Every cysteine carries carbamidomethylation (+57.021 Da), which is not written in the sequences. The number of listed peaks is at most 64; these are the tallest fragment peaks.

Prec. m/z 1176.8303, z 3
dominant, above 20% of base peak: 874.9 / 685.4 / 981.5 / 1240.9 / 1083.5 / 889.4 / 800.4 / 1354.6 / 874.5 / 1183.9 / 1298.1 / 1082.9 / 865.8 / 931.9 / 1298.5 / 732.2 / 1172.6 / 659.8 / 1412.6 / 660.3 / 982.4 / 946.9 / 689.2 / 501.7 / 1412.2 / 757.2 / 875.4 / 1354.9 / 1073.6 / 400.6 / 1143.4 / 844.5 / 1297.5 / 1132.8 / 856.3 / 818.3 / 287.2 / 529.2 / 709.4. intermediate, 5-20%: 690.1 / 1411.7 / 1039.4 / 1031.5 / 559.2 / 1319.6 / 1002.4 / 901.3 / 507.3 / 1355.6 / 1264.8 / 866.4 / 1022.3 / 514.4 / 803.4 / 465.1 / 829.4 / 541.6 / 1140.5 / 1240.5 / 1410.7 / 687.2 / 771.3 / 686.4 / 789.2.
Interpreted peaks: 685.4 [y6], 800.4 [y7], 1002.4 [y9], 559.2 [y10++], 659.8 [y12++], 874.9 [y16++], 931.9 [y17++], 981.5 [y18++], 1082.9 [y20++], 1183.9 [y22++], 1240.5 [y23++], 1298.1 [y24++], 1354.6 [y25++], 1411.7 [y26++], 689.2 [b6-H2O], 1298.5 [b24-H2O++], 1039.4 [y19++ or b19-H2O++], 686.4 [y6 isotope]
Plausible peptides:
- EENGNYDLDLSDSDVDLNSDSNDSDDSGPIRR (99%)
Monoisotopic mass: 3527.4680 Da
Precursor error: +0.3 ppm
Matched intensity: 38%
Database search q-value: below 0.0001
Protein: Ribonuclease, Rne/Rng family (Tery_0483, Q118Y5)
Precursor neutral mass: 3527.469 Da
Order taken from the database: E1-Y6, S11-D12, S13-D14, L17-D20, S21-N22, S24-D25, S27-R32

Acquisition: The origin of the sample is Trichodesmium erythraeum IMS101. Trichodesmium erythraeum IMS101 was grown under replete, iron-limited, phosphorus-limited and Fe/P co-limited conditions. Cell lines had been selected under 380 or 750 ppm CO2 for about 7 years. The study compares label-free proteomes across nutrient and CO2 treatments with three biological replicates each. Sample conditions: strain: IMS101. The digestion used trypsin. Data were collected on Orbitrap Fusion. Low-resolution MS/MS; allow 0.5 m/z on fragment masses.